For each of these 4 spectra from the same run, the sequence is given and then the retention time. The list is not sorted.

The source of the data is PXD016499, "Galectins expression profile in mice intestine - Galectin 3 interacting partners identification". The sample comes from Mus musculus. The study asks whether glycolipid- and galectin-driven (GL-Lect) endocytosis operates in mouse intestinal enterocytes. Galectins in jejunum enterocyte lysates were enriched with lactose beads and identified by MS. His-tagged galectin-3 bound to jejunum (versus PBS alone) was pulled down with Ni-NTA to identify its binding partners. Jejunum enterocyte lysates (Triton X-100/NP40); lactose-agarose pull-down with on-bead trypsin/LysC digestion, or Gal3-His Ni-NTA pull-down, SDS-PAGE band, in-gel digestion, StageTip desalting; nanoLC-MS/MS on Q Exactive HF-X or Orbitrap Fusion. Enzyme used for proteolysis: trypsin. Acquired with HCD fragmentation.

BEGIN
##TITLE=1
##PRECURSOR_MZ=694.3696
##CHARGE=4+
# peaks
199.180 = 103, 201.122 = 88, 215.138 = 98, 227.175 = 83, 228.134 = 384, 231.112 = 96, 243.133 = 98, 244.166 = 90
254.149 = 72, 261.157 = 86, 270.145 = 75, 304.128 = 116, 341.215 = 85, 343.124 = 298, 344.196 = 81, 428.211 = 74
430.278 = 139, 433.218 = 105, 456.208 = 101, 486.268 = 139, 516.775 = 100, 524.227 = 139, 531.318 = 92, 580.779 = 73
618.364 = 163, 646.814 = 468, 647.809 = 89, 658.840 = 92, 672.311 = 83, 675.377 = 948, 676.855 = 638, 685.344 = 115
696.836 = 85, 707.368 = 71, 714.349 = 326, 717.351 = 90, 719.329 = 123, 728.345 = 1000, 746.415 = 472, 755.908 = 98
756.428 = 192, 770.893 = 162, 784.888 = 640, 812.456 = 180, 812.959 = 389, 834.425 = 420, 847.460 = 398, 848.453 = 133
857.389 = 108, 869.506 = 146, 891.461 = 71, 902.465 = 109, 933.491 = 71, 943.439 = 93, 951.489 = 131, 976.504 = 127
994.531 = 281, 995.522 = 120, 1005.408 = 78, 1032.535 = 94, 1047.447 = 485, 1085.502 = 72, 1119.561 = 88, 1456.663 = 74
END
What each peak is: 430.28 -> y4 | 531.32 -> y5 | 618.36 -> y6 | 675.38 -> y7 | 746.42 -> y8 | 847.46 -> y9 | 994.53 -> y10 | 227.18 -> b2 | 951.49 -> b8 | 646.81 -> b11++ | 728.35 -> b12++ | 784.89 -> b13++ | 834.43 -> b14++ | 976.50 -> y10-H2O | 933.49 -> b8-H2O | 199.18 -> a2 | 215.14 -> internal LT | 261.16 -> internal IF
Best hit: ILTHFHTTPEDYIVIFTAGSTAALR, 0.99
Recorded at 97.3 min

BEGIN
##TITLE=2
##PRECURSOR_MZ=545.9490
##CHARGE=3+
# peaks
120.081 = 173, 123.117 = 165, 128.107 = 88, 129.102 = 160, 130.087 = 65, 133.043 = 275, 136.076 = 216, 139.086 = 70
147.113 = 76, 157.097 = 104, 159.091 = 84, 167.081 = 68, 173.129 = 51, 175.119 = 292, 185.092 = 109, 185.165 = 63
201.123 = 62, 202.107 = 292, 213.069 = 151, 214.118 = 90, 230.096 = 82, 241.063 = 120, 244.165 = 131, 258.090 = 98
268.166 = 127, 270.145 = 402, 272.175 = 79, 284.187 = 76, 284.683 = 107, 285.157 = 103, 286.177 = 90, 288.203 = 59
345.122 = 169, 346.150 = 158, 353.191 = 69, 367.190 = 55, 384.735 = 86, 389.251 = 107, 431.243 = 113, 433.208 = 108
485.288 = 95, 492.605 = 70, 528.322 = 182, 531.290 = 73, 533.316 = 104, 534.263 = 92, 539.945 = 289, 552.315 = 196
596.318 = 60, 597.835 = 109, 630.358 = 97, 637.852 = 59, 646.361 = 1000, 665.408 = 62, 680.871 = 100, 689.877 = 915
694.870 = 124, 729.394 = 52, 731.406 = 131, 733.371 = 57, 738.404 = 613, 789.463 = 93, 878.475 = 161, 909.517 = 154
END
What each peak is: 175.12 -> y1 | 288.20 -> y2 | 389.25 -> y3 | 552.32 -> y4 | 909.52 -> y7 | 533.32 -> y8++ | 597.84 -> y9++ | 646.36 -> y10++ | 431.24 -> y10+++ | 689.88 -> y11++ | 738.40 -> y12++ | 492.61 -> y12+++ | 258.09 -> b2 | 345.12 -> b3 | 637.85 -> y10-NH3++ | 680.87 -> y11-H2O++ | 729.39 -> y12-H2O++ | 133.04 -> a1 | 230.10 -> a2 | 539.95 -> p-H2O+++ | 157.10 -> internal PS-CO | 167.08 -> internal PS-H2O | 185.09 -> internal PS | 120.08 -> F immonium | 136.08 -> Y immonium
Best hit: C[+57.0215]PSPERPFLYTLR, 0.99
Recorded at 62.1 min

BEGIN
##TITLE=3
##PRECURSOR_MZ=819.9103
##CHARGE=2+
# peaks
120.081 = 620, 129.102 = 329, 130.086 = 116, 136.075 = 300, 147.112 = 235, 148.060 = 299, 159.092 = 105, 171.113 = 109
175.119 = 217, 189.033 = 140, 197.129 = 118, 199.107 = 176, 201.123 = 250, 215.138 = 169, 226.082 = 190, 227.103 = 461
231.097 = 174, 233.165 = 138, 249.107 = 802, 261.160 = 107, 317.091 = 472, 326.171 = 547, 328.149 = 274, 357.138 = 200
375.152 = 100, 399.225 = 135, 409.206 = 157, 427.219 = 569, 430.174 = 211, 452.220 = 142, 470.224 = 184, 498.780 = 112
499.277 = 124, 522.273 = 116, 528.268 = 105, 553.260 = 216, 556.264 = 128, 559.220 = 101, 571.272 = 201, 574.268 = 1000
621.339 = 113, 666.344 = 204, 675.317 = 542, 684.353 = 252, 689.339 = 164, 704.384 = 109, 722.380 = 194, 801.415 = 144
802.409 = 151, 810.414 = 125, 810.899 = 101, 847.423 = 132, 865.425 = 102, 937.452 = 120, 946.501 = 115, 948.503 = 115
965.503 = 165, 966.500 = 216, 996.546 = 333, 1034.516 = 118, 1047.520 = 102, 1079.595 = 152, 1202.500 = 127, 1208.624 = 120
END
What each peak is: 148.06 -> y1 | 249.11 -> y2 | 574.27 -> y5 | 675.32 -> y6 | 937.45 -> y8 | 375.15 -> b4 | 865.43 -> b8 | 231.10 -> y2-H2O | 556.26 -> y5-H2O | 357.14 -> b4-H2O | 470.22 -> b5-H2O | 571.27 -> b6-H2O | 684.35 -> b7-H2O | 847.42 -> b8-H2O | 946.50 -> b9-H2O | 1047.52 -> b10-H2O | 810.90 -> p-H2O++ | 326.17 -> internal PEV | 328.15 -> internal TPE | 427.22 -> internal VTPE | 136.08 -> Y immonium
Best hit: GSETLTLYVTPEVTE, 0.99
Recorded at 98.1 min

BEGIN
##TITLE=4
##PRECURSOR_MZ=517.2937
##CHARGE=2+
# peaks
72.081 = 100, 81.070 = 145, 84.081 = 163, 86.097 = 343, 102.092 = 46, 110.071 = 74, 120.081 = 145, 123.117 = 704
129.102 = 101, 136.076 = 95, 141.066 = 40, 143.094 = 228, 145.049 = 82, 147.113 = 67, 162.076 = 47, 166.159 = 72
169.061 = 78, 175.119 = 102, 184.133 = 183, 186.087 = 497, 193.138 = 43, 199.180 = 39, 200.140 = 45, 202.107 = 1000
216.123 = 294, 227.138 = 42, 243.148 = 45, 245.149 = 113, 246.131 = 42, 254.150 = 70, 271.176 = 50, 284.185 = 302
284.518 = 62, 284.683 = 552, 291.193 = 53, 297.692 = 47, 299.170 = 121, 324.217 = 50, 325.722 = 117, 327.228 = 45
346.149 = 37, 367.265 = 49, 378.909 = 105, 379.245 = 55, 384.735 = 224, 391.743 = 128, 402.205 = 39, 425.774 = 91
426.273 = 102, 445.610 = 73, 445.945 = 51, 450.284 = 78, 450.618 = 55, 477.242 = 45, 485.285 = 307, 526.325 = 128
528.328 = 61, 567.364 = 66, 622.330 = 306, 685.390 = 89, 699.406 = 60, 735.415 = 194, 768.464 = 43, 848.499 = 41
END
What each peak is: 175.12 -> y1 | 622.33 -> y5 | 735.42 -> y6 | 848.50 -> y7 | 186.09 -> b2 | 299.17 -> b3 | 169.06 -> b2-NH3 | 271.18 -> a3 | 86.10 -> L/I immonium | 136.08 -> Y immonium
Best hit: ANILGYNLR, 0.95
Recorded at 66.3 min